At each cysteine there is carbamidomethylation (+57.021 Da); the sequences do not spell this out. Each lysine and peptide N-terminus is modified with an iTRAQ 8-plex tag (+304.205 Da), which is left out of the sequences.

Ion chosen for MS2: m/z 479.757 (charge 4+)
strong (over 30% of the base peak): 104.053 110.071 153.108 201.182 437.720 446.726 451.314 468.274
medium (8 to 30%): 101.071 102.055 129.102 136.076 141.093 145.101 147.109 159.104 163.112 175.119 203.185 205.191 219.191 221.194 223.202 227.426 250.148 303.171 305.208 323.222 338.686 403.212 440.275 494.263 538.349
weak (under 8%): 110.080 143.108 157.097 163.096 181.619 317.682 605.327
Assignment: YHAESLQNMSK, probability 99%
Modifications: only the fixed ones
Chemical formula: C69[13C]14H134N22[15N]2O25S
Matched intensity: 56%
Taxon: Capra hircus
Observed mass: 1914.999 Da
Explained peaks: 451.31: y1 +K, 538.35: y2 +S, 468.27: b1 +Y, 605.33: b2 +H, 303.17: b2 2+, 338.69: b3 2+ +A, 403.21: b4 2+ +E, 446.73: b5 2+ +S, 437.72: b5-H2O 2+, 494.26: b6-H2O 2+, 440.28: a1, 101.07: imm. Q, 102.06: imm. E, 104.05: imm. M, 110.07: imm. H, 136.08: imm. Y

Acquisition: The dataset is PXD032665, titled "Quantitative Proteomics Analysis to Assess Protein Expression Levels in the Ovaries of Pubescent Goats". Material from Capra hircus was analysed. Experimental condition: strain: Anhui white goat; material: ovary; itraq mix: prepubertal and pubertal ovaries. Proteolysis was carried out with trypsin. The experiment used Q Exactive HF as its mass spectrometer.